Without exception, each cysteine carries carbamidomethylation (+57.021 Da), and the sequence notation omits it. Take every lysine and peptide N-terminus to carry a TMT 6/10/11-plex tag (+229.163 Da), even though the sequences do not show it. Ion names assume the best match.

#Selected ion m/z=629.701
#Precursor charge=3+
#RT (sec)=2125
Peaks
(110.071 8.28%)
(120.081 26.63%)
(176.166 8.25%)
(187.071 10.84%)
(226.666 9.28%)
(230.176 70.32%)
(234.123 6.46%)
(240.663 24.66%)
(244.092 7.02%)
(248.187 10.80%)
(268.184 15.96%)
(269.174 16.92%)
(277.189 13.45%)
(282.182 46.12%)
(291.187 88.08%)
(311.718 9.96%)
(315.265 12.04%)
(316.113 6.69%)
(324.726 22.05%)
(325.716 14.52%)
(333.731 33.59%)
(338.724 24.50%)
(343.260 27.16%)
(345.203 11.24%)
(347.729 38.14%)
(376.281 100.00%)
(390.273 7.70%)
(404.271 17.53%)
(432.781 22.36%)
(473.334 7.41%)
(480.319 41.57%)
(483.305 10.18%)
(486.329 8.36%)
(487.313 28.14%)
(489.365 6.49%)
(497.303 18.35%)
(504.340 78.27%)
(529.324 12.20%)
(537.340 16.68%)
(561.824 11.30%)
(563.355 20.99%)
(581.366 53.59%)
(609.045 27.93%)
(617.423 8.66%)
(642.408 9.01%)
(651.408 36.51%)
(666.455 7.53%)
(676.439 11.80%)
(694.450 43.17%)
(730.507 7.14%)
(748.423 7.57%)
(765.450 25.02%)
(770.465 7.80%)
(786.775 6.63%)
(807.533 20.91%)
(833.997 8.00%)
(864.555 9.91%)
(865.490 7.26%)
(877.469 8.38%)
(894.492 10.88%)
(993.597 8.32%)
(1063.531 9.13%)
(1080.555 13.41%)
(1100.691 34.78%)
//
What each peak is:
376.281,y1
504.340,y2
651.408,y3
765.450,y4
894.492,y5
1080.555,y7
343.260,b1
480.319,b2
240.663,b2++
581.366,b3
291.187,b3++
694.450,b4
347.729,b4++
807.533,b5
404.271,b5++
864.555,b6
432.781,b6++
993.597,b7
497.303,b7++
561.824,b8++
486.329,y2-H2O
487.313,y2-NH3
748.423,y4-NH3
877.469,y5-NH3
1063.531,y7-NH3
563.355,b3-H2O
282.182,b3-H2O++
676.439,b4-H2O
338.724,b4-H2O++
315.265,a1
666.455,a4
187.071,int. GE
244.092,int. EN
316.113,int. GEE
110.071,imm(H)
120.081,imm(F)
Match: IHTLLGEENFQK
ID confidence: 0.99
Modified residues: only the fixed ones
Elemental formula: C80[13C]8H141N19[15N]2O24
Calculated monoisotopic mass: 1886.0667 Da
Matched intensity: 69%
Cleavages seen: 11 of 11
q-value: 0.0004
Protein match: Aminopeptidase N (pepN, P04825)
Neutral mass: 1886.081 Da
Peptide ends: one end was not made by the enzyme
Residues the ladder does not order: none

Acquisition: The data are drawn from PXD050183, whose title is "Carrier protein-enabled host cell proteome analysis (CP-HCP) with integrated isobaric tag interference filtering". Material from Escherichia coli was analysed. DH5-alpha E. coli grown in LB, lysed, trypsin-digested, TMT-labelled and multiplexed with varying carrier proteome and BSA; analysed on Orbitrap Fusion by data-dependent MS2 or SPS-MS3 with real-time search. Conditions of this sample: strain: DH5-alpha; material: cell lysate digest; medium: LB broth. Protein cleavage by trypsin. Spectra from Orbitrap Fusion, fragmentation method HCD.